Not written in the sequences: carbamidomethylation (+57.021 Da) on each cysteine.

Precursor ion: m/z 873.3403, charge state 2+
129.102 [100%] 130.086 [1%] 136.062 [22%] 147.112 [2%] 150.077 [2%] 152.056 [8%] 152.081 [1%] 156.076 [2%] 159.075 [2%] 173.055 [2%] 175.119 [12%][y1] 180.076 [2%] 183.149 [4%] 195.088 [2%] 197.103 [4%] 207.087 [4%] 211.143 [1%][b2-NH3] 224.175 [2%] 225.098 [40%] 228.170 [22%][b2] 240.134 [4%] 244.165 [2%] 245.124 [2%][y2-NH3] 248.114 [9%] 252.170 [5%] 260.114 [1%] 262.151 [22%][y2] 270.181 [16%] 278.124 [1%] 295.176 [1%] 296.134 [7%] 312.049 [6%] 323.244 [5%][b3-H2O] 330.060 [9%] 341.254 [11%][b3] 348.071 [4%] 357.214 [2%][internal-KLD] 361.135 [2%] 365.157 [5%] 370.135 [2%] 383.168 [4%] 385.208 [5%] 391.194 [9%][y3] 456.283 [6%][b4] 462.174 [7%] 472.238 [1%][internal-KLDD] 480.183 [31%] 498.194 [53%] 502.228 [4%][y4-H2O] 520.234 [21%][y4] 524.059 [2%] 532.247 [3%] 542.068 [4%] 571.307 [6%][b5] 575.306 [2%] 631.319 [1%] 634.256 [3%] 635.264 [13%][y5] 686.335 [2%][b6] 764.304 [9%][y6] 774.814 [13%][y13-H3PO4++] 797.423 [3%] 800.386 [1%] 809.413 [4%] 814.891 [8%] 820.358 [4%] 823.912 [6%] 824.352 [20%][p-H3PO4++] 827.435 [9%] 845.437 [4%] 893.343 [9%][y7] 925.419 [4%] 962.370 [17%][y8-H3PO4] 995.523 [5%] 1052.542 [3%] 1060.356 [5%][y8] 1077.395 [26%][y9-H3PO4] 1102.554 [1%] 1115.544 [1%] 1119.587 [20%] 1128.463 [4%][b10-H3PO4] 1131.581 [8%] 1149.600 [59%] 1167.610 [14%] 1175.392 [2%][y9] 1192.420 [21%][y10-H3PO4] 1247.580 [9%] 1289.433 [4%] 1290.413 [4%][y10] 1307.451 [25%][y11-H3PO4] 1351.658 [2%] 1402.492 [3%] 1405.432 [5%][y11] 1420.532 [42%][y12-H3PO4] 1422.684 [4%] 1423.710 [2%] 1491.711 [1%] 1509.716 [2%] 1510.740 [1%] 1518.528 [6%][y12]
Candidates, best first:
1. VKLDDDS(ph)EEDEESR (99%)
Modifications: phosphorylation on S7; Elemental formula: C65H105N18O36P; Monoisotopic mass: 1744.6676 Da; Bond coverage: 12 of 13; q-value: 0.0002; Protein match: Splicing factor, suppressor of white-apricot homolog (Sfswap, Q3USH5); Residues: 595-608; Neutral mass: 1744.666 Da

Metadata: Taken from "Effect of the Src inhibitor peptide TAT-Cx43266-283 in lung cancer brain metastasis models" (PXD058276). Source species: Mus musculus. Lysis in 8 M urea/HEPES with phosphatase inhibitors, reduction with DTT, alkylation with iodoacetamide, immobilized trypsin digestion, AssayMAP Bravo desalting and TiO2 phosphopeptide enrichment; LC-MS/MS on a Q Exactive. Proteins were subjected to digestion with trypsin. Note that the instrument was Q Exactive.